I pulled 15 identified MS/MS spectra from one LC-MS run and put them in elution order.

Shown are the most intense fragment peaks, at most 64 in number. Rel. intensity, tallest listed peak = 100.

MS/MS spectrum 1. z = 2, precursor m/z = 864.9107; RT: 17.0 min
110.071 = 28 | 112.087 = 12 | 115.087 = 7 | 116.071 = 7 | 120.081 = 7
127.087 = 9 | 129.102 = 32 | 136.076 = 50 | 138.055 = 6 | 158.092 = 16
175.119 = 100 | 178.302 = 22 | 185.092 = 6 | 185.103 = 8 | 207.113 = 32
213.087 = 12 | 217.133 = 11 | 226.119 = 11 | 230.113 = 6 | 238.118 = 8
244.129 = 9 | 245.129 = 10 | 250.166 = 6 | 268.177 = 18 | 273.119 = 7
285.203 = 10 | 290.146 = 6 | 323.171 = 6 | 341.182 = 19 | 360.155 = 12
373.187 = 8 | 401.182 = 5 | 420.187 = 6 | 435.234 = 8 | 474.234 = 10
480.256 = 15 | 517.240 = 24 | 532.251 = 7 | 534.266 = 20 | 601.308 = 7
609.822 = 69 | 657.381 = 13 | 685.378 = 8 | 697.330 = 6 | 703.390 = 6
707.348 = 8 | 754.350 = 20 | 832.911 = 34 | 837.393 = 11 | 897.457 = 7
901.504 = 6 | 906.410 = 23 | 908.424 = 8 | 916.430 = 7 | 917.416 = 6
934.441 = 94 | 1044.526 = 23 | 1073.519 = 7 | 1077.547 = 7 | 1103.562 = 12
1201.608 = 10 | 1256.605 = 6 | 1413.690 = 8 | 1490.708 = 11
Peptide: AYPDKRPM[+15.9949]GYPFDR [90%]
Peaks accounted for:
- 175.119: y1
- 290.146: y2
- 534.266: y4
- 697.330: y5
- 754.350: y6
- 158.092: y1-NH3
- 273.119: y2-NH3
- 420.187: y3-NH3
- 517.240: y4-NH3
- 837.393: y7-CH4SO
- 934.441: y8-CH4SO
- 1490.708: b13-CH4SO
- 207.113: a2
- 832.911: parent-CH4SO²⁺
- 341.182: internal PDK
- 360.155: internal PFD
- 112.087: immonium R-NH3
- 120.081: immonium F
- 136.076: immonium Y

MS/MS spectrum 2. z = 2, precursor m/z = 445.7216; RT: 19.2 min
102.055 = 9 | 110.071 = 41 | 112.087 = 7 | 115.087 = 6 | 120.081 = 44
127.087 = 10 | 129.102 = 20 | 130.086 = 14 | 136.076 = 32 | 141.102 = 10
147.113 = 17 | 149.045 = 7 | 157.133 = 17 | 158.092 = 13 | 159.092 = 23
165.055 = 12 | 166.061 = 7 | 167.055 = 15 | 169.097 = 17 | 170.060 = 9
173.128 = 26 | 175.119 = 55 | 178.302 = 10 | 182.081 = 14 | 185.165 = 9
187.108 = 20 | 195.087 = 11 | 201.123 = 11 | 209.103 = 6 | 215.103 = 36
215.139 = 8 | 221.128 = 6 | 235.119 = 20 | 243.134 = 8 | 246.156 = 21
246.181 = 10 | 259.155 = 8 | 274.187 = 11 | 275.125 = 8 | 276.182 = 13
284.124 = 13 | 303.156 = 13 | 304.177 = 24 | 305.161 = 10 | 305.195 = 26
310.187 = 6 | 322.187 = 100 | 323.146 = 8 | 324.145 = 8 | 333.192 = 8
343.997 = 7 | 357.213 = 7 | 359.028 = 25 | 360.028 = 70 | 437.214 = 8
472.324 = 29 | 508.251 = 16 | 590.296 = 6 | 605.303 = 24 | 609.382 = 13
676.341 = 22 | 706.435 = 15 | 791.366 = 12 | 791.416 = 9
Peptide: VEADGFPR [85%]
Peaks accounted for:
- 175.119: y1
- 791.366: y7
- 158.092: y1-NH3
- 201.123: a2
- 437.214: parent-NH3²⁺
- 102.055: immonium E
- 112.087: immonium R-NH3
- 120.081: immonium F

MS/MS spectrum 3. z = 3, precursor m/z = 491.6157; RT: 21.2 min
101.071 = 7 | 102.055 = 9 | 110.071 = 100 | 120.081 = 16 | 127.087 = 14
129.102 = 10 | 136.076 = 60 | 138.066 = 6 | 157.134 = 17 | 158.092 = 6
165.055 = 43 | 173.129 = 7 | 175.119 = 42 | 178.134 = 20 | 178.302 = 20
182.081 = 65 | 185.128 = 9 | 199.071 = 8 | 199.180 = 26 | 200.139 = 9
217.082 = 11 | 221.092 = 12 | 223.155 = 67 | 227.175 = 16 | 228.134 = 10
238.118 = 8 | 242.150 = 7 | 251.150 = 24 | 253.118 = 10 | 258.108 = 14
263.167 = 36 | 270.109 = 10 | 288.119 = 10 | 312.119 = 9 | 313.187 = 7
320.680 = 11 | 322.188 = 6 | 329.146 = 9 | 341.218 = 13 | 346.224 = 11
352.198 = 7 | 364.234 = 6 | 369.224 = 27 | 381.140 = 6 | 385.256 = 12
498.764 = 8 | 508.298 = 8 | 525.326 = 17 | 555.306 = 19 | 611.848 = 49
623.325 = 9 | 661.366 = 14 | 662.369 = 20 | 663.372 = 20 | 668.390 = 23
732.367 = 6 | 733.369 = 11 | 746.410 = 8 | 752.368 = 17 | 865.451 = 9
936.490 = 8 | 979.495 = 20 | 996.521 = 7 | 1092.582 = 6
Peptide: HILINIEDRPPR [99%]
Peaks accounted for:
- 175.119: y1
- 369.224: y3
- 525.326: y4
- 263.167: y4²⁺
- 320.680: y5²⁺
- 996.521: y8
- 498.764: y8²⁺
- 555.306: y9²⁺
- 611.848: y10²⁺
- 668.390: y11²⁺
- 251.150: b2
- 364.234: b3
- 158.092: y1-NH3
- 352.198: y3-NH3
- 508.298: y4-NH3
- 623.325: y5-NH3
- 752.368: y6-NH3
- 865.451: y7-NH3
- 979.495: y8-NH3
- 1092.582: y9-NH3
- 346.224: b3-H2O
- 223.155: a2
- 199.180: internal IL-CO
- 200.139: internal IN-CO
- 227.175: internal IL
- 228.134: internal IN
- 341.218: internal LIN
- 102.055: immonium E
- 110.071: immonium H

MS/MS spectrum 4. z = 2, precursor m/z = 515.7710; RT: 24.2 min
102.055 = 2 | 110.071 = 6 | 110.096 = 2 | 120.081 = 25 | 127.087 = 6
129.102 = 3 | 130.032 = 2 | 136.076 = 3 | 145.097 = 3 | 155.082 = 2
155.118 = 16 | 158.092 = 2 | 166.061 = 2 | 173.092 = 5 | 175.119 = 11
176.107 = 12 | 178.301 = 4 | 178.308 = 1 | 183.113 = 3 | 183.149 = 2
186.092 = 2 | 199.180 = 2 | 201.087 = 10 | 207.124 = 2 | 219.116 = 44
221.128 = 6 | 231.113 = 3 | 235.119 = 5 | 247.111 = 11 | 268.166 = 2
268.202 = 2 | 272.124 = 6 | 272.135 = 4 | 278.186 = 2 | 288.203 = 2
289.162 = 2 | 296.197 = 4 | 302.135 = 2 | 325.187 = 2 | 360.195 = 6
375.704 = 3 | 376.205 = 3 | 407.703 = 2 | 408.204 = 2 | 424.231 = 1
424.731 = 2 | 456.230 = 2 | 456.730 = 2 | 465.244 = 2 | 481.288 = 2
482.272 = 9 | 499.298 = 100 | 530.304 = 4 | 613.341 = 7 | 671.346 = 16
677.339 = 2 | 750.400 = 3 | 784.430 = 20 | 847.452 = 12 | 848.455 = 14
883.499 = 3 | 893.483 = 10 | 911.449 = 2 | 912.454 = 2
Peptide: M[+15.9949]VIGDPLNR [99%]
Peaks accounted for:
- 175.119: y1
- 289.162: y2
- 499.298: y4
- 671.346: y6
- 784.430: y7
- 883.499: y8
- 247.111: b2
- 360.195: b3
- 158.092: y1-NH3
- 272.135: y2-NH3
- 481.288: y4-H2O
- 482.272: y4-NH3
- 183.113: b2-CH4SO
- 296.197: b3-CH4SO
- 219.116: a2
- 325.187: internal PLN

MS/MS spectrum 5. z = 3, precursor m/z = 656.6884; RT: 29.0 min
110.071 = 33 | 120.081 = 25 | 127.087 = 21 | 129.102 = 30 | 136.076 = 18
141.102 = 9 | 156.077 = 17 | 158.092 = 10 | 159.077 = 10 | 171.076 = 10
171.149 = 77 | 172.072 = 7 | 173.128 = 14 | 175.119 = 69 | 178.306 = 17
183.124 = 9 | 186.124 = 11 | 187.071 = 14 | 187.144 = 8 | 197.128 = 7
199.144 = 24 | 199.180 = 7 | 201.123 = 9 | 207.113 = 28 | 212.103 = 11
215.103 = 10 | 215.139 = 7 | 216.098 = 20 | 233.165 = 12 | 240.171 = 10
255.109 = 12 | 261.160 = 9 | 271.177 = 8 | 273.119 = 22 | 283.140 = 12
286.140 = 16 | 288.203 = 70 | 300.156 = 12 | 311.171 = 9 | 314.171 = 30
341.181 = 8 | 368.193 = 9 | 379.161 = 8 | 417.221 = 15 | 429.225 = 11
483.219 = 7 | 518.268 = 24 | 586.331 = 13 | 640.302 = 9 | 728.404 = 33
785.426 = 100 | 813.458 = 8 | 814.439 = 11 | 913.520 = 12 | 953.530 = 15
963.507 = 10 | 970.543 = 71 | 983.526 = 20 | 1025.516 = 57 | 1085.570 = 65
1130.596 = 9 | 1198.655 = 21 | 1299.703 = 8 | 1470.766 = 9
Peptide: VVDALGNTIDGKGPITGGQR [99%]
Peaks accounted for:
- 175.119: y1
- 417.221: y4
- 518.268: y5
- 728.404: y7
- 785.426: y8
- 913.520: y9
- 970.543: y10
- 1085.570: y11
- 1198.655: y12
- 1299.703: y13
- 1470.766: y15
- 199.144: b2
- 314.171: b3
- 158.092: y1-NH3
- 171.149: a2
- 159.077: internal TG
- 172.072: internal GN
- 186.124: internal GK
- 187.071: internal DA
- 187.144: internal TI-CO
- 197.128: internal TI-H2O
- 215.103: internal VD
- 215.139: internal TI
- 216.098: internal NT
- 255.109: internal GNT-H2O
- 273.119: internal GNT
- 286.140: internal VDA
- 300.156: internal DAL

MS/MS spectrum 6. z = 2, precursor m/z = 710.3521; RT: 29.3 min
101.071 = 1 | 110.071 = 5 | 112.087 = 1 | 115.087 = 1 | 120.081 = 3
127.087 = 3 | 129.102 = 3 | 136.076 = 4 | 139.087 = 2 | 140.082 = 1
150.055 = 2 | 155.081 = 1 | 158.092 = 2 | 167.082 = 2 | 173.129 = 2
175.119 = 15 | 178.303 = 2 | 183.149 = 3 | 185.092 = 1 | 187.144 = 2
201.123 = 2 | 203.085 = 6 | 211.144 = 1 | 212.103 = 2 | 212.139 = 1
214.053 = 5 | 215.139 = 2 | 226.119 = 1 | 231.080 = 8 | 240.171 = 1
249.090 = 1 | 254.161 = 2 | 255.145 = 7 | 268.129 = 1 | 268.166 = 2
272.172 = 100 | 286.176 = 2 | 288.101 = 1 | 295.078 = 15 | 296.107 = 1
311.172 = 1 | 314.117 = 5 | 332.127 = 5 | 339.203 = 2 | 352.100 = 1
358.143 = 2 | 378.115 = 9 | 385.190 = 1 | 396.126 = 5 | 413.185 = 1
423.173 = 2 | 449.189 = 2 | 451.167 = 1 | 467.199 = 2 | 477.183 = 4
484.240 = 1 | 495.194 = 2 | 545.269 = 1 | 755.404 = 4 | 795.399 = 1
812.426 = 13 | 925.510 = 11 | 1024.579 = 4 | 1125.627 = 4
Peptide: M[+15.9949]M[+15.9949]TVLGPIASDPR [99%]
Peaks accounted for:
- 175.119: y1
- 272.172: y2
- 545.269: y5
- 755.404: y7
- 812.426: y8
- 925.510: y9
- 1024.579: y10
- 1125.627: y11
- 295.078: b2
- 396.126: b3
- 495.194: b4
- 158.092: y1-NH3
- 254.161: y2-H2O
- 255.145: y2-NH3
- 795.399: y8-NH3
- 231.080: b2-CH4SO
- 332.127: b3-CH4SO
- 378.115: b3-H2O
- 477.183: b4-H2O
- 467.199: a4
- 127.087: internal GP-CO
- 155.081: internal GP
- 173.129: internal TV-CO
- 183.149: internal PI-CO
- 201.123: internal TV
- 211.144: internal PI
- 249.090: internal M[+15.9949]T
- 268.166: internal LGP
- 339.203: internal GPIA
- 484.240: internal PIASD
- 112.087: immonium R-NH3

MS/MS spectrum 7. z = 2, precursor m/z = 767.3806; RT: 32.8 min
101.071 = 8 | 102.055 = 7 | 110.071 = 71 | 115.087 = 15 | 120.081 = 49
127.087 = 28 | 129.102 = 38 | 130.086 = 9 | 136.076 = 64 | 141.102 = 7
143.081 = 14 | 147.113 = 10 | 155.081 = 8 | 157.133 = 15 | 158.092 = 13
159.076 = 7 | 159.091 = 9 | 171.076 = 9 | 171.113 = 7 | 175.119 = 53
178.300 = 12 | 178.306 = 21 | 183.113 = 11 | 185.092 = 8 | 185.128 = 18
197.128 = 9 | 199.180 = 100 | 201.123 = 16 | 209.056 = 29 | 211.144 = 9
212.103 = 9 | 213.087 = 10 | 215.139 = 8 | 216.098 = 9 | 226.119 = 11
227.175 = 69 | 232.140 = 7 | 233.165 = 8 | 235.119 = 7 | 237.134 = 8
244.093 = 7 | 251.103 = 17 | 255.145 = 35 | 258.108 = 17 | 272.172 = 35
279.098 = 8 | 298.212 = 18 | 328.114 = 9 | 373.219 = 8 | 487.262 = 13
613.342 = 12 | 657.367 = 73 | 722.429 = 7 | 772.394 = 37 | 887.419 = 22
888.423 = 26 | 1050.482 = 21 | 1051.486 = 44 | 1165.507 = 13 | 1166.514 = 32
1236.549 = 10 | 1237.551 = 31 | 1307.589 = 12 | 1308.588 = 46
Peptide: ILAADYDDGLNTPR [99%]
Peaks accounted for:
- 175.119: y1
- 272.172: y2
- 373.219: y3
- 487.262: y4
- 657.367: y6
- 772.394: y7
- 887.419: y8
- 1050.482: y9
- 1165.507: y10
- 1236.549: y11
- 1307.589: y12
- 227.175: b2
- 298.212: b3
- 158.092: y1-NH3
- 255.145: y2-NH3
- 199.180: a2
- 115.087: internal AA-CO
- 143.081: internal AA
- 157.133: internal LA-CO
- 171.113: internal GL
- 185.128: internal LA
- 216.098: internal NT
- 251.103: internal DY-CO
- 258.108: internal AAD
- 279.098: internal DY
- 136.076: immonium Y

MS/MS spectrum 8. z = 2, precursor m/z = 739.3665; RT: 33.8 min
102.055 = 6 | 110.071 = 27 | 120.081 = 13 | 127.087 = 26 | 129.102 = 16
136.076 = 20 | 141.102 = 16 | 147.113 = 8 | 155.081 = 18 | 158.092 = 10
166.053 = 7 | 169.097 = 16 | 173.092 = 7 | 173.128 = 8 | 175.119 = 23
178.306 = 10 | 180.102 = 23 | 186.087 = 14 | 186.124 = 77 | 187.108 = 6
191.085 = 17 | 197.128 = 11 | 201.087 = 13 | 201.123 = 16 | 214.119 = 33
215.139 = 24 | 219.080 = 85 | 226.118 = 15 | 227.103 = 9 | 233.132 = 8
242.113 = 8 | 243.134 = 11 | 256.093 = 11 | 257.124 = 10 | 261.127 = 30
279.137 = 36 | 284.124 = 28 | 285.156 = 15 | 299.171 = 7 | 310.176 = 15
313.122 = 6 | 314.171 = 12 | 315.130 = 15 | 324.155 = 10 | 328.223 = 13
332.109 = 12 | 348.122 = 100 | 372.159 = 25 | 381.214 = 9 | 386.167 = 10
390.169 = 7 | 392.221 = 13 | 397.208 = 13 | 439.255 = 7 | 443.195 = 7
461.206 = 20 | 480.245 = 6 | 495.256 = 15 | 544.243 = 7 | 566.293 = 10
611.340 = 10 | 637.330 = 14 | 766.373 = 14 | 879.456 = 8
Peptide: NVAENALEAANAYK [99%]
Peaks accounted for:
- 147.113: y1
- 310.176: y2
- 381.214: y3
- 495.256: y4
- 566.293: y5
- 637.330: y6
- 766.373: y7
- 879.456: y8
- 214.119: b2
- 285.156: b3
- 129.102: y1-H2O
- 186.124: a2
- 257.124: internal AAN
- 299.171: internal NAL
- 314.171: internal ALE
- 315.130: internal AEN
- 386.167: internal AENA
- 102.055: immonium E
- 136.076: immonium Y

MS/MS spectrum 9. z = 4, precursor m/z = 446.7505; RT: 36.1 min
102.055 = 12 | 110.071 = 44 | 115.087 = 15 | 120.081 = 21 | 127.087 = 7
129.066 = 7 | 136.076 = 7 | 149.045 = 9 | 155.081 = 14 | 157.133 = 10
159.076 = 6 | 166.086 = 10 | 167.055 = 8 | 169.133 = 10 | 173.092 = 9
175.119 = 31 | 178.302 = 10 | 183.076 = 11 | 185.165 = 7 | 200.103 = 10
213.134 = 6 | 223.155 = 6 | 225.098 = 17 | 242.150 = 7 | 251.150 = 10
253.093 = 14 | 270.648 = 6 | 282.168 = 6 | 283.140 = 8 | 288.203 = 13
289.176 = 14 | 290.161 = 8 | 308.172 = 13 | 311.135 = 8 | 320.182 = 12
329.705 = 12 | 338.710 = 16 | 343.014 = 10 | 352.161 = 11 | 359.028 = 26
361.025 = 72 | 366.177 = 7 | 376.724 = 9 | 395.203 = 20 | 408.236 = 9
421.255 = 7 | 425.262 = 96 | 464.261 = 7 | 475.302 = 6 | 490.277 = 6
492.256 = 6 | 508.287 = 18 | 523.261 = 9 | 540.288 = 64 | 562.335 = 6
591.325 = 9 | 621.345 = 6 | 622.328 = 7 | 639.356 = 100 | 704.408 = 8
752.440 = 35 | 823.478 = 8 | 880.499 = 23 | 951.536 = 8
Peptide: LGLHSPVEAGAIVDHLR [98%]
Peaks accounted for:
- 175.119: y1
- 288.203: y2
- 425.262: y3
- 213.134: y3²⁺
- 540.288: y4
- 270.648: y4²⁺
- 639.356: y5
- 320.182: y5²⁺
- 752.440: y6
- 376.724: y6²⁺
- 823.478: y7
- 880.499: y8
- 951.536: y9
- 421.255: b4
- 508.287: b5
- 704.408: b7
- 408.236: y3-NH3
- 523.261: y4-NH3
- 621.345: y5-H2O
- 622.328: y5-NH3
- 490.277: b5-H2O
- 129.066: internal AG
- 200.103: internal AGA
- 223.155: internal LH-CO
- 225.098: internal HS
- 242.150: internal GAI
- 251.150: internal LH
- 253.093: internal DH
- 308.172: internal GLH
- 352.161: internal VDH
- 366.177: internal DHL
- 395.203: internal GLHS
- 102.055: immonium E
- 110.071: immonium H

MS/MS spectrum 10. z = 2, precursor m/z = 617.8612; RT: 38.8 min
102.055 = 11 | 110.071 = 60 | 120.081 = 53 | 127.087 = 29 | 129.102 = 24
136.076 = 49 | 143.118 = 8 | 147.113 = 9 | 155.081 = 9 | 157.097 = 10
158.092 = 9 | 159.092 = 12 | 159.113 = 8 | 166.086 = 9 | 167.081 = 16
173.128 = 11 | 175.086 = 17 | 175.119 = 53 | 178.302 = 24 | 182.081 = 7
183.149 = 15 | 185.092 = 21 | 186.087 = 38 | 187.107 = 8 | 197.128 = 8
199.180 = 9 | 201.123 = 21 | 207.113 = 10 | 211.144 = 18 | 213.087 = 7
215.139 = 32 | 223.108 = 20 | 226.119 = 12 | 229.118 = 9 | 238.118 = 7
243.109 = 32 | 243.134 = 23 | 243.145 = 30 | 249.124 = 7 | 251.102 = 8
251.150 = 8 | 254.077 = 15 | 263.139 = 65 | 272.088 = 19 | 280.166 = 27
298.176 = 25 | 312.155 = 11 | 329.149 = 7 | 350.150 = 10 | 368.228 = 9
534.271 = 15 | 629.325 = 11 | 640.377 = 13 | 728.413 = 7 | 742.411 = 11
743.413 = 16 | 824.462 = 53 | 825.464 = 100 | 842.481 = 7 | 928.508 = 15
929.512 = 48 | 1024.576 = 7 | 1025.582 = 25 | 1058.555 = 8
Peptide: LPSLPSPGTPLR [90%]
Peaks accounted for:
- 175.119: y1
- 640.377: y6
- 824.462: y8
- 1024.576: y10
- 211.144: b2
- 298.176: b3
- 158.092: y1-NH3
- 368.228: y3-NH3
- 280.166: b3-H2O
- 929.512: b10-H2O
- 183.149: a2

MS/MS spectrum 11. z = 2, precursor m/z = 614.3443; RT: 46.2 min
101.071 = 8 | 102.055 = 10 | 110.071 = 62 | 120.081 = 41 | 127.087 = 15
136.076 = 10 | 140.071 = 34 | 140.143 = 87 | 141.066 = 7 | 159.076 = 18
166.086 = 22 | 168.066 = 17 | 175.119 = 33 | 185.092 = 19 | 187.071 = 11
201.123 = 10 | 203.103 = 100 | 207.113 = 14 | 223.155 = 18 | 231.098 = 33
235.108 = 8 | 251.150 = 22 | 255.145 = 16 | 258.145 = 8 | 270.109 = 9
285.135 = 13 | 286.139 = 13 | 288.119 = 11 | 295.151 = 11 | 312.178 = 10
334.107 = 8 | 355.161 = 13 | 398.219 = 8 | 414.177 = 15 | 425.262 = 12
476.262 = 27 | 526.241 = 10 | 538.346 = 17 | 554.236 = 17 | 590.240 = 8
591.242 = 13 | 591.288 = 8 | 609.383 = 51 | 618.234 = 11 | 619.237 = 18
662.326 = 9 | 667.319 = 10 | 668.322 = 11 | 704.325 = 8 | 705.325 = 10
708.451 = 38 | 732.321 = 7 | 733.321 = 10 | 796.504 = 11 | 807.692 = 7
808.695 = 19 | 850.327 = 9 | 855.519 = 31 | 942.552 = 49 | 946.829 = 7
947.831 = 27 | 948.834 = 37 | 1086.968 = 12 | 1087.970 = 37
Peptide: DGLSFVAIIHR [99%]
Peaks accounted for:
- 175.119: y1
- 312.178: y2
- 425.262: y3
- 538.346: y4
- 609.383: y5
- 708.451: y6
- 855.519: y7
- 942.552: y8
- 286.139: b3
- 295.151: y2-NH3
- 355.161: b4-H2O
- 258.145: a3
- 110.071: immonium H
- 120.081: immonium F

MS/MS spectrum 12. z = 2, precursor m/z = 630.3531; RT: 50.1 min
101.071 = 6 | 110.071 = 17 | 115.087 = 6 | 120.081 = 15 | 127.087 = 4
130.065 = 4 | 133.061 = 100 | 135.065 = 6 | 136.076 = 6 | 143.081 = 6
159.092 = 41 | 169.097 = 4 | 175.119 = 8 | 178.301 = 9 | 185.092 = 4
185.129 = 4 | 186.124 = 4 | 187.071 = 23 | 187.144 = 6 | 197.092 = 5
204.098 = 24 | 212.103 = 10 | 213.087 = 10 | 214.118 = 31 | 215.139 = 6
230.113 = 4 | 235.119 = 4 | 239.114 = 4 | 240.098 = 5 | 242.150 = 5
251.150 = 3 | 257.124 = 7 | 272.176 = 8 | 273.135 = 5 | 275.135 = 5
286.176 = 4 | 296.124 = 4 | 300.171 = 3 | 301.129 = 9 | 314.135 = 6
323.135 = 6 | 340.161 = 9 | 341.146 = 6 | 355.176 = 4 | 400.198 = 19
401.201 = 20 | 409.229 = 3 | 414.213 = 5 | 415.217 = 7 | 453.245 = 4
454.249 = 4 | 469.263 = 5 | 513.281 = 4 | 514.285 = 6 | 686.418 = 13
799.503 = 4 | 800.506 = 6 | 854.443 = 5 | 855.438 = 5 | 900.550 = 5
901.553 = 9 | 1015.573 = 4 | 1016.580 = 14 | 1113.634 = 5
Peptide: FPDTIGLVIER [90%]
Peaks accounted for:
- 175.119: y1
- 686.418: y6
- 799.503: y7
- 900.550: y8
- 1015.573: y9
- 120.081: immonium F

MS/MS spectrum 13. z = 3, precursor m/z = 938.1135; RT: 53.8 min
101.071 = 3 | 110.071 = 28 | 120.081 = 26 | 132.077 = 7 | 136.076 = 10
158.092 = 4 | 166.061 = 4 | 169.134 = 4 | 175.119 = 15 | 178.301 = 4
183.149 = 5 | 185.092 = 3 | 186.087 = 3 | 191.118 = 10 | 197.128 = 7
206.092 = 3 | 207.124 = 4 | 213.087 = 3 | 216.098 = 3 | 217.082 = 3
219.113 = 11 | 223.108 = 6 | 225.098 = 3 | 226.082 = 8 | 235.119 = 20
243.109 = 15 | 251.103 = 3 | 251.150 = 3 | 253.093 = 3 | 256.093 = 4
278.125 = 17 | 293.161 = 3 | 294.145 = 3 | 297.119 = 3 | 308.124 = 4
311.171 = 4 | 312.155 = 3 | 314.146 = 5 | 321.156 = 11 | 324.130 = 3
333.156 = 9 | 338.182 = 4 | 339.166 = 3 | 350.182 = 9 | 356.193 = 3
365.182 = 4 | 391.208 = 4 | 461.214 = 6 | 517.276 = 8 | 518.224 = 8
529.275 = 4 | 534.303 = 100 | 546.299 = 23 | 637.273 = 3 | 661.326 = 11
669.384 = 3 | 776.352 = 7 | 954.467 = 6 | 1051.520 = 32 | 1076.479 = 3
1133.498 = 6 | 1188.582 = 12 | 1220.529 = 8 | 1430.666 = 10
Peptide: FANQILSYGSELDADHPGFTDPVYR [90%]
Peaks accounted for:
- 175.119: y1
- 338.182: y2
- 534.303: y4
- 954.467: y8
- 1051.520: y9
- 1188.582: y10
- 219.113: b2
- 333.156: b3
- 461.214: b4
- 158.092: y1-NH3
- 321.156: y2-NH3
- 517.276: y4-NH3
- 191.118: a2
- 169.134: internal PV-CO
- 185.092: internal DP-CO
- 186.087: internal AN
- 197.128: internal PV
- 207.124: internal HP-CO
- 213.087: internal DP
- 217.082: internal SE
- 223.108: internal SY-CO
- 225.098: internal DH-CO
- 235.119: internal HP
- 243.109: internal NQ
- 251.103: internal SY
- 253.093: internal DH
- 308.124: internal SYG
- 312.155: internal DPV
- 314.146: internal ANQ
- 324.130: internal ADH
- 356.193: internal NQI
- 518.224: internal PGFTD
- 101.071: immonium Q
- 110.071: immonium H
- 120.081: immonium F
- 136.076: immonium Y

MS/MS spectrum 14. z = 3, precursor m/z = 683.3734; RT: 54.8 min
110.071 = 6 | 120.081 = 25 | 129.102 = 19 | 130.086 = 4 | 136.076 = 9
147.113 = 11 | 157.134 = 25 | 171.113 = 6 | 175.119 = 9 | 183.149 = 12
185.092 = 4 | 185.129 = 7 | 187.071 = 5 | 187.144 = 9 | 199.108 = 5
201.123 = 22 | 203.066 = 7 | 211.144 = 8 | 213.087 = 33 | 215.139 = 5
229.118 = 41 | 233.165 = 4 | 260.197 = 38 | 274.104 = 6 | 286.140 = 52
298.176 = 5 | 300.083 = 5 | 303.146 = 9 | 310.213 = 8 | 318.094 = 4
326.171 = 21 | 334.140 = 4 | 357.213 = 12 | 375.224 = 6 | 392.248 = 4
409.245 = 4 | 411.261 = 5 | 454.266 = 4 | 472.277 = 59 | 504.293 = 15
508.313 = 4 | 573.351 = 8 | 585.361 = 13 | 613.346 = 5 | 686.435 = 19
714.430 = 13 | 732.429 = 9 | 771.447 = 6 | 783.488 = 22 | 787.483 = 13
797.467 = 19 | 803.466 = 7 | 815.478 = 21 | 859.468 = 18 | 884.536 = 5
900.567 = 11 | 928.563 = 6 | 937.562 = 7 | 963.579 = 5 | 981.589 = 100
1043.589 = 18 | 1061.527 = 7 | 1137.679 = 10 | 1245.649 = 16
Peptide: ALYRPITLDSDAFLPDIK [99%]
Peaks accounted for:
- 147.113: y1
- 260.197: y2
- 375.224: y3
- 472.277: y4
- 585.361: y5
- 732.429: y6
- 803.466: y7
- 185.129: b2
- 504.293: b4
- 714.430: b6
- 815.478: b7
- 928.563: b8
- 1043.589: b9
- 1245.649: b11
- 129.102: y1-H2O
- 130.086: y1-NH3
- 357.213: y3-H2O
- 454.266: y4-H2O
- 797.467: b7-H2O
- 157.134: a2
- 787.483: a7
- 900.567: a8
- 274.104: internal SDA
- 300.083: internal DSD-H2O
- 318.094: internal DSD
- 326.171: internal LPD
- 334.140: internal DAF
- 120.081: immonium F
- 136.076: immonium Y
Further peaks fit a co-eluting peptide: VEGVPTPIVLWR (2+), giving y1 175.119, b2 229.118, b3 286.140, y4 573.351, y5 686.435, y6 783.488, y7 884.536, y8 981.589, y10 1137.679

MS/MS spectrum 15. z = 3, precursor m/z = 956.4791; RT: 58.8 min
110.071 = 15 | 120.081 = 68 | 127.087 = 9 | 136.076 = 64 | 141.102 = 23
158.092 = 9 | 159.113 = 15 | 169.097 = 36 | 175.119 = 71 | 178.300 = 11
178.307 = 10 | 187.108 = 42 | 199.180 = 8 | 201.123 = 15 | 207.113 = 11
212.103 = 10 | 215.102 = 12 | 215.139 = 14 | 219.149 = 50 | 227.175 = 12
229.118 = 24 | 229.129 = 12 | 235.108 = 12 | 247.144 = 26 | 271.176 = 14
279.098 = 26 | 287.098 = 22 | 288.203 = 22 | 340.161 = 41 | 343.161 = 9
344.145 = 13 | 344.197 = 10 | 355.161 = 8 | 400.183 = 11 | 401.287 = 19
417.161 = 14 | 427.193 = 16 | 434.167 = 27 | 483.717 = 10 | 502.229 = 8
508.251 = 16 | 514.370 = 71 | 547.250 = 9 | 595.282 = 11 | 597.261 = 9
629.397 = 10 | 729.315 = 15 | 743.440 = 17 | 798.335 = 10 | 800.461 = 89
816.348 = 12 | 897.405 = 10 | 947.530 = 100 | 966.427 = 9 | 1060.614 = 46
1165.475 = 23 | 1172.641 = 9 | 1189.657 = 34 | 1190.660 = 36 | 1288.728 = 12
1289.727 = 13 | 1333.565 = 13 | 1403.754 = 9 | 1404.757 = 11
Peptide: FVPAPGGQSSTNSAYDVEIFGNDILLR [99%]
Peaks accounted for:
- 175.119: y1
- 288.203: y2
- 401.287: y3
- 514.370: y4
- 629.397: y5
- 743.440: y6
- 800.461: y7
- 947.530: y8
- 1060.614: y9
- 1189.657: y10
- 1288.728: y11
- 1403.754: y12
- 247.144: b2
- 344.197: b3
- 158.092: y1-NH3
- 271.176: y2-NH3
- 1172.641: y10-NH3
- 219.149: a2
- 141.102: internal PA-CO
- 169.097: internal PA
- 187.108: internal DV-CO
- 199.180: internal IL-CO
- 201.123: internal VE-CO
- 207.113: internal AY-CO
- 212.103: internal PGG
- 215.102: internal DV
- 227.175: internal IL
- 229.118: internal VE
- 235.108: internal AY
- 279.098: internal YD
- 287.098: internal GND
- 340.161: internal PGGQ
- 343.161: internal NDI
- 344.145: internal DVE
- 400.183: internal GNDI
- 427.193: internal PGGQS
- 434.167: internal FGND
- 508.251: internal PAPGGQ
- 120.081: immonium F
- 136.076: immonium Y
- 1190.660: y10 M+1
- 1289.727: y11 M+1
- 1404.757: y12 M+1

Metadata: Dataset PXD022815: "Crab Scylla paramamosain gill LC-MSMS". Source species: Scylla paramamosain. The peptides come from proteins digested with trypsin. The measurements used Orbitrap Fusion Lumos as the mass spectrometer and HCD for fragmentation.